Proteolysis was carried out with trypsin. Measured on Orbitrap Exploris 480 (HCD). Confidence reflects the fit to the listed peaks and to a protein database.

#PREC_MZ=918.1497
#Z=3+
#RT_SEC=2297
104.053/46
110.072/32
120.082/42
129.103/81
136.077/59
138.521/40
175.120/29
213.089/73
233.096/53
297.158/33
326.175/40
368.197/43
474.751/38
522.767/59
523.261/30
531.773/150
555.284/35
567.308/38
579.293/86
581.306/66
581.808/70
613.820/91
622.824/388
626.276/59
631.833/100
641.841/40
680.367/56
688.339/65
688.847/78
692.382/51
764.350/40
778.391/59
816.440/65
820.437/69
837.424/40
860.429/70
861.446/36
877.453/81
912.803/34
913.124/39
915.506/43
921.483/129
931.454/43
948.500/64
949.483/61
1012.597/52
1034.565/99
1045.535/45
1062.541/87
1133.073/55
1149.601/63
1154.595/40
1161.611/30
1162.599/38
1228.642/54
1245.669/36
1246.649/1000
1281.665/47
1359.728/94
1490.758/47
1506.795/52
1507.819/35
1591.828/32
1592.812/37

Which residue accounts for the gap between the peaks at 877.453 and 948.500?
Observed difference: 71.047. Matching residue: alanine (A). Residue mass: 71.037.

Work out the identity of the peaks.
175.12  y1
579.29  y4
692.38  y5
820.44  y6
921.48  y7
1034.57  y8
1149.60  y9
1246.65  y10
1359.73  y11
680.37  y11²⁺
1591.83  y13
778.39  b7
877.45  b8
948.50  b9
474.75  b9²⁺
1062.54  b11
531.77  b11²⁺
1161.61  b12
581.31  b12²⁺
631.83  b13²⁺
1506.80  b15
1228.64  y10-H2O
860.43  b8-NH3
522.77  b11-H2O²⁺
523.26  b11-NH3²⁺
622.82  b13-H2O²⁺
688.34  b14-H2O²⁺
688.85  b14-NH3²⁺
213.09  int. PD
233.10  int. TM
326.18  int. LPD
555.28  int. PDITQ
104.05  imm(M)
110.07  imm(H)
120.08  imm(F)
581.81  b12²⁺ isotope

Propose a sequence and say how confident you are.
QPHQSSIVAGGVTMLPDITQIEQFR - 99%

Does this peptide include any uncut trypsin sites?
No missed cleavages.

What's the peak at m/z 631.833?
The ion at m/z 631.833 is b13²⁺, corresponding to the first 13 residues (QPHQSSIVAGGVT), charge 2+.

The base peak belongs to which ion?
m/z 1246.649 represents y10, namely the last 10 residues (PDITQIEQFR), charge 1+.

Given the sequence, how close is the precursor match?
Theoretical m/z = 918.1411, thus error = +9.4 ppm.